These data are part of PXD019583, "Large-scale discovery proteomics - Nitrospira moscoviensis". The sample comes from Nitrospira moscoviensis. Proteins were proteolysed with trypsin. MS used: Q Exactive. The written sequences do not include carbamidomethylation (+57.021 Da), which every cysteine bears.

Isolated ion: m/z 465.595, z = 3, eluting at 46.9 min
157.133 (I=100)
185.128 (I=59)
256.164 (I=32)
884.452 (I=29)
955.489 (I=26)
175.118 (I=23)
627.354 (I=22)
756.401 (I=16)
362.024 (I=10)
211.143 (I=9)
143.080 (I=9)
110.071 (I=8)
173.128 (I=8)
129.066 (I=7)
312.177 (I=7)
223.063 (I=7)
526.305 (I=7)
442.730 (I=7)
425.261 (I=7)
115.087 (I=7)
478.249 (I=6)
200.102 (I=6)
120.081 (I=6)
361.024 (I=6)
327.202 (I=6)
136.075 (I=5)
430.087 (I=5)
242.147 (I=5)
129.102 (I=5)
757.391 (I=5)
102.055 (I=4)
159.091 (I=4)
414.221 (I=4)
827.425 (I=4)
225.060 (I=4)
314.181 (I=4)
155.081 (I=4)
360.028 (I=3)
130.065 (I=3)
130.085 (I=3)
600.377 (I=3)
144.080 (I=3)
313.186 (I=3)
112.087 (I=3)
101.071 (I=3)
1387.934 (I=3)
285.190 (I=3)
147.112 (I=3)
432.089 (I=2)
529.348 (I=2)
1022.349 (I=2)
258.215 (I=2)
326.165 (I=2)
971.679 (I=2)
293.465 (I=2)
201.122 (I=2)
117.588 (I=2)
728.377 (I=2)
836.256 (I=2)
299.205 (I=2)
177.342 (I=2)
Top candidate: ALAALAGAETTLHR
Conf.: confident
Formula: C60H103N19O19
Bond coverage: 12 of 13
Protein's organism: Nitrospira moscoviensis
Order not fixed by the main ion series: A1-L2
Labelled peaks: internal AG-28 = 101.071 | Imm-E = 102.055 | Imm-H = 110.071 | Imm-R-17 = 112.087 | internal AA-28 = 115.087 | internal AG = 129.066 | internal AA = 143.080 | a2 = 157.133 | y1 = 175.118 | b2 = 185.128 | internal AGA = 200.102 | internal LAG = 242.147 | b3 = 256.164 | a4 = 299.205 | y2 = 312.177 | internal ALAG = 313.186 | y5^2 = 314.181 | b4 = 327.202 | y7^2 = 414.221 | y3 = 425.261 | y8^2 = 442.730 | y9^2 = 478.249 | y4 = 526.305 | y5 = 627.354 | y6 = 756.401 | y7 = 827.425 | y8 = 884.452 | y9 = 955.489